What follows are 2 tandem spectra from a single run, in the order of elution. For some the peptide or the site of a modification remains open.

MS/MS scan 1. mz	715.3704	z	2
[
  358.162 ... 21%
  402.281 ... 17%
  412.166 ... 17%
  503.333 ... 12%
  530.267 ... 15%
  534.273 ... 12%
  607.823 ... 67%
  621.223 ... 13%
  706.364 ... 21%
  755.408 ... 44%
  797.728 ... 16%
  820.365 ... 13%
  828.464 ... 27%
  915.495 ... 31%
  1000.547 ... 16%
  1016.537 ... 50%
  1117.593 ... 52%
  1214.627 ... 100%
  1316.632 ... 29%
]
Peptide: TNPTTSNPE[Methyl]VSIR
Confidence: very low
Close rivals: TNPTTSNPEVSIR[Methyl], very low
The fragments leave the site open.
Fragment annotation, assuming the first:
607.823 y11^2+
706.364 p-18^2+
828.464 y7
915.495 y8
1016.537 y9
1117.593 y10
1214.627 y11

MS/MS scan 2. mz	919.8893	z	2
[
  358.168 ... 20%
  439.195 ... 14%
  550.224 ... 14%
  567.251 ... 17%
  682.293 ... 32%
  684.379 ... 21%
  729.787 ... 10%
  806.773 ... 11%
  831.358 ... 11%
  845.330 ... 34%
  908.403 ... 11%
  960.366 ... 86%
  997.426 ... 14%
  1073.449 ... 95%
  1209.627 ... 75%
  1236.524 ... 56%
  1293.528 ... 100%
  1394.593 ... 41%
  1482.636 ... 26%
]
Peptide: LDESTGYIDYDQM[Dioxidation]EK
Confidence: fairly high
Close rivals: none
Calculated mass: 1837.7564 Da
Error: +4.2 ppm
Explained intensity: 64%
Fragment annotation:
550.224 y4-17
567.251 y4
845.330 y6
960.366 y7
1073.449 y8
1236.524 y9
1293.528 y10
1394.593 y11

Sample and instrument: The sample was obtained from Arabidopsis thaliana. Thylakoids pelleted from leaf homogenate; plastoglobules released by sonication and floated on sucrose, lyophilized; SDS-PAGE, lanes cut into 7 or 9 slices, in-gel trypsin digestion; label-free nano-LC-MS/MS on Q Exactive. The sample: strain: Col-0; time: 2.5 weeks growth; medium: soil, 16 hour photoperiod. Enzymatic digestion was performed using trypsin. MS used: Q Exactive.